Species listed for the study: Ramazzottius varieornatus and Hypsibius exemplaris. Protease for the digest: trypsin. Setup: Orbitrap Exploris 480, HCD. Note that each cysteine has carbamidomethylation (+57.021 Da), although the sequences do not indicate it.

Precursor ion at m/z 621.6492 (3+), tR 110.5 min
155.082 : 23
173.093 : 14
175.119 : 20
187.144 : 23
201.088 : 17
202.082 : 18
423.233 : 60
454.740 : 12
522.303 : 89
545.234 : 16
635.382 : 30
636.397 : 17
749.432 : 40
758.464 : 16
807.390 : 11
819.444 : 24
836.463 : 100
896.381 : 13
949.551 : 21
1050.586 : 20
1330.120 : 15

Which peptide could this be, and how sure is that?
#1 EASFQSYTISNLVTFR (99%)

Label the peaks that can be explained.
175.12 [y1], 423.23 [y3], 522.30 [y4], 635.38 [y5], 749.43 [y6], 836.46 [y7], 949.55 [y8], 1050.59 [y9], 201.09 [b2], 819.44 [y7-NH3], 545.23 [b5-H2O], 896.38 [b8-H2O], 173.09 [a2], 202.08 [int SN]

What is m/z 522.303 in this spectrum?
m/z 522.303 is due to y4, that is, the last 4 residues (VTFR), charge 1+.

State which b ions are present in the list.
b2.

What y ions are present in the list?
y1, y3, y4, y5, y6, y7, y8 and y9.

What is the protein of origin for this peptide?
Vitellogenin domain-containing protein (RvY_17140, A0A1D1W139, Ramazzottius varieornatus), residues 87 to 102.